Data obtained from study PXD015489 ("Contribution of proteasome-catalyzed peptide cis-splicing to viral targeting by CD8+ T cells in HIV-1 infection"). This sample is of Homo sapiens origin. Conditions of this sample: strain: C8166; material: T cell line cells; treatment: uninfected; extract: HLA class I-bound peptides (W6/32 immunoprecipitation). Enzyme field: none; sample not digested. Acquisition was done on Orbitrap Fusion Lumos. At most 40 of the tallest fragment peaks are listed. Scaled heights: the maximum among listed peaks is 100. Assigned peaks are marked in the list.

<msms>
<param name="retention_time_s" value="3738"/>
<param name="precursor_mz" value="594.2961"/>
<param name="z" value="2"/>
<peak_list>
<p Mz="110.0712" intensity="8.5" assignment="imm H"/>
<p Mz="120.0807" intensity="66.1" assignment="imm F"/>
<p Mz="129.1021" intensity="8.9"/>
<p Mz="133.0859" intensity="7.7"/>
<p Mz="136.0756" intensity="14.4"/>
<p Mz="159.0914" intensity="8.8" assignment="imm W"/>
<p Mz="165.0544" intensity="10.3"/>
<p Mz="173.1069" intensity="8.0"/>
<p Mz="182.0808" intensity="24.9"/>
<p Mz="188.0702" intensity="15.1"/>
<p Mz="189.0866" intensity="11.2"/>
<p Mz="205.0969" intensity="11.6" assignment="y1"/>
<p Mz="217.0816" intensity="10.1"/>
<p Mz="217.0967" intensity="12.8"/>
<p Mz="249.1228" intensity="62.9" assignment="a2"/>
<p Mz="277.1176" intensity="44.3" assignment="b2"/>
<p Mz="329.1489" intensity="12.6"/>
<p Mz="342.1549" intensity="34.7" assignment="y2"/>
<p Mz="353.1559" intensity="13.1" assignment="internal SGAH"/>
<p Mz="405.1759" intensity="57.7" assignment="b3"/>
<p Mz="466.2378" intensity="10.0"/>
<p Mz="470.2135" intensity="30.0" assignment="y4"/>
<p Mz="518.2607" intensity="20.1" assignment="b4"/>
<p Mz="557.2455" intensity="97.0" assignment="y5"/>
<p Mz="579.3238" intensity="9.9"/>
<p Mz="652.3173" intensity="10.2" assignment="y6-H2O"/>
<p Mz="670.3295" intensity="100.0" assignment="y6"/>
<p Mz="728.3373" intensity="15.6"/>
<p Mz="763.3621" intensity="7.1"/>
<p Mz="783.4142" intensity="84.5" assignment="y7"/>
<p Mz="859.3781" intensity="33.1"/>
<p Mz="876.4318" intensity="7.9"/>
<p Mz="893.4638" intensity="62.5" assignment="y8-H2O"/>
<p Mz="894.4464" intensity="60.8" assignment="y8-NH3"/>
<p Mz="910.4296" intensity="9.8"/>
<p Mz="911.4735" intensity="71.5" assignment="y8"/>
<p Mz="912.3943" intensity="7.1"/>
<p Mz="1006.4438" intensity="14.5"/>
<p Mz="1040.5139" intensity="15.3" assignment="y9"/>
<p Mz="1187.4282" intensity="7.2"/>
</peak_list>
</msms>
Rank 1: FEQLLSGAHW (0.99)
Modifications: none | Chemical formula: C56H78N14O15 | Theoretical neutral mass: 1186.5771 Da | Bond coverage: 8 of 9 | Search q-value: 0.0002 | Protein match: Glucose-6-phosphate isomerase (GPI, P06744) | Protein's organism: Homo sapiens | Precursor neutral mass: 1186.578 Da